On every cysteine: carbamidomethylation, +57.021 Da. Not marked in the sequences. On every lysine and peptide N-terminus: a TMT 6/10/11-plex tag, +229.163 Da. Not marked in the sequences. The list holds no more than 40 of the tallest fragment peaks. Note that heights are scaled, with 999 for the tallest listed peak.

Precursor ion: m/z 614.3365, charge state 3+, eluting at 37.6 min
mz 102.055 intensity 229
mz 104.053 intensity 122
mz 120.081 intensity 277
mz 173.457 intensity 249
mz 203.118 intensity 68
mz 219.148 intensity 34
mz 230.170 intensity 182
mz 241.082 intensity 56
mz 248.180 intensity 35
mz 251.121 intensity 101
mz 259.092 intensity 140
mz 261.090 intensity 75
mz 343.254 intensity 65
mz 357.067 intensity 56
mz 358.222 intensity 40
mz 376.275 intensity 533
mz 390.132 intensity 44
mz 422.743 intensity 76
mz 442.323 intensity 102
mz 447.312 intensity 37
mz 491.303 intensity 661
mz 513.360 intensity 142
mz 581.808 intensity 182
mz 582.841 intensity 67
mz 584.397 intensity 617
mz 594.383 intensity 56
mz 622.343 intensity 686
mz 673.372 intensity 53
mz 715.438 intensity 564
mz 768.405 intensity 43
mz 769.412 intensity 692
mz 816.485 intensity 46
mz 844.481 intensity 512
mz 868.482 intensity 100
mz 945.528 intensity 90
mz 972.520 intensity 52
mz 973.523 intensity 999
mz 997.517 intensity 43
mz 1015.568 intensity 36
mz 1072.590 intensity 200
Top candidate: LVAAMEEVFMDK - 99%
Calculated monoisotopic mass: 1839.9880 Da | Precursor mass error: -0.2 ppm | Cleavages seen: 11 of 11 | Species: Homo sapiens | Residues the ladder does not order: none
Ion assignments:
E immonium	102.055
M immonium	104.053
F immonium	120.081
tag ion	230.170
int EE-H2O	241.082
int EE	259.092
int ME	261.090
b1	343.254
y1	376.275
int MEE	390.132
b2	442.323
y2	491.303
b3	513.360
b4	584.397
y3	622.343
b5	715.438
y4	769.412
a6	816.485
b6	844.481
y5	868.482
a7	945.528
b7	973.523
y6	997.517
b8	1072.590

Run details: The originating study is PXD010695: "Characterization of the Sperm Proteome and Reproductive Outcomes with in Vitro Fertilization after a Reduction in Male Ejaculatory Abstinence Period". The origin of the sample is Homo sapiens. Experimental condition: material: sperm from semen; clinical group: normal. Protein cleavage by trypsin. Instrument: Orbitrap Fusion (fragmentation by HCD).